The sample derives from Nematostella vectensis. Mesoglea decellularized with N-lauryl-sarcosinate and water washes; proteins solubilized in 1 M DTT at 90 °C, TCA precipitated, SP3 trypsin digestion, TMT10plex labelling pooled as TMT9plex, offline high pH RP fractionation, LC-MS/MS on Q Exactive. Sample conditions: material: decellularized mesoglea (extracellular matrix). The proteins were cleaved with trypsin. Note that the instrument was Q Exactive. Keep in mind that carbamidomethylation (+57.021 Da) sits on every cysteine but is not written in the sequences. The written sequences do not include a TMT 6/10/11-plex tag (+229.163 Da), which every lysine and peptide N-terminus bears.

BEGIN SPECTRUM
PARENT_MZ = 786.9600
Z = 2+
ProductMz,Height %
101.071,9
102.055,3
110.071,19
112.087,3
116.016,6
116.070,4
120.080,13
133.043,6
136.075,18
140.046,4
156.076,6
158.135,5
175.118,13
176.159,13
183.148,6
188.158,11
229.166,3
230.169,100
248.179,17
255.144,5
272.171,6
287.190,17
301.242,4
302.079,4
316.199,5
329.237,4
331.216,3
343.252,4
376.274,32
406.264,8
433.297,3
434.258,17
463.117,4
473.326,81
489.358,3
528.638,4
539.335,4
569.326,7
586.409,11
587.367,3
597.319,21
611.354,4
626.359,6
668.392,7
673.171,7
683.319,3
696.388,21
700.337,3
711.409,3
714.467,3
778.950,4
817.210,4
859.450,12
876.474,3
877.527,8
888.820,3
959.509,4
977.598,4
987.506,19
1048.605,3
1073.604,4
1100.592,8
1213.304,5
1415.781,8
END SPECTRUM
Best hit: GFYVYQLPK, near certain, 99%
Modified residues: only the fixed ones; Elemental formula: C72[13C]8H119N13[15N]2O17; Calculated monoisotopic mass: 1571.9117 Da; Mass error: -4.0 ppm; Explained intensity: 64%; Bond coverage: 8 of 8; Peptide ends: one end was not made by the enzyme
Assigned peaks:
  101.071 Imm-Q
  120.080 Imm-F
  136.075 Imm-Y
  230.169 whole tag
  287.190 b1+
  376.274 y1+
  406.264 a2+
  434.258 b2+
  473.326 y2+
  569.326 a3+
  586.409 y3+
  597.319 b3+
  668.392 a4+
  696.388 b4+
  714.467 y4+
  859.450 b5+
  877.527 y5+
  959.509 a6+
  987.506 b6+
  1100.592 b7+